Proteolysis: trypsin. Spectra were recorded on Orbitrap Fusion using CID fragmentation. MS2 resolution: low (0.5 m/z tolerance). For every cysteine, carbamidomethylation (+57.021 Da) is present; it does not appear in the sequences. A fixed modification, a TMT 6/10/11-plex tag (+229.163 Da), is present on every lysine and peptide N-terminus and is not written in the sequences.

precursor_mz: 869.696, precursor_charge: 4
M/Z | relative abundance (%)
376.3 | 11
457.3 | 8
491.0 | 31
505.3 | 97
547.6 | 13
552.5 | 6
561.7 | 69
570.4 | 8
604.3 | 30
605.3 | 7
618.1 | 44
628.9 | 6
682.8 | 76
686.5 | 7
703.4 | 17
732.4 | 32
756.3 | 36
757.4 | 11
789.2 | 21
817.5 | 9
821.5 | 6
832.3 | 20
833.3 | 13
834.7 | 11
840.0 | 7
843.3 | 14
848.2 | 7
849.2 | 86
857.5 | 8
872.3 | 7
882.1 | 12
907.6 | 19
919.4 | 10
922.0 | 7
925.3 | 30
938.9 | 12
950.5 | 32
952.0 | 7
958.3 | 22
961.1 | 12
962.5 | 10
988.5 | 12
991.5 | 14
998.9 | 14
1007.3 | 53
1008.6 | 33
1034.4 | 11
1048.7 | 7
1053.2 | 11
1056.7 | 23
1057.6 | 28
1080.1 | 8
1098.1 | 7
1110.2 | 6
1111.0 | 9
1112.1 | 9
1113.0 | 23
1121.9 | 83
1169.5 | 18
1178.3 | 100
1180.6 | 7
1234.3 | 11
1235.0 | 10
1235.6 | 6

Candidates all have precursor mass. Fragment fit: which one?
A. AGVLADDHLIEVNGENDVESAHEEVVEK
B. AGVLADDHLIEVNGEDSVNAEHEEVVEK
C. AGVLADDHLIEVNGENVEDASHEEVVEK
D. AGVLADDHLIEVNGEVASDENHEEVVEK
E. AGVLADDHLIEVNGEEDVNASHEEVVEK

Answer: C
Series b and y, matched ions: 36 for A, 32 for B, 38 for C, 32 for D and 36 for E.

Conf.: very strong, 99%
Peak annotations: 376.3 = y1; 505.3 = y2; 604.3 = y3; 703.4 = y4; 832.3 = y5; 628.9 = y9++; 857.5 = y13++; 922.0 = y14++; 950.5 = y15++; 1121.9 = y18++; 1178.3 = y19++; 1235.0 = y20++; 907.6 = y22+++; 457.3 = b3; 570.4 = b4; 756.3 = b6; 1008.6 = b8; 561.7 = b9++; 618.1 = b10++; 682.8 = b11++; 732.4 = b12++; 789.2 = b13++; 817.5 = b14++; 882.1 = b15++; 938.9 = b16++; 988.5 = b17++; 1053.2 = b18++; 1111.0 = b19++; 925.3 = b24+++; 958.3 = b25+++; 1180.6 = b21-H2O++; 991.5 = b26+++ or b8-NH3; 1007.3 = y16++ or y25+++; 605.3 = y3 isotope; 757.4 = b6 isotope; 833.3 = y5 isotope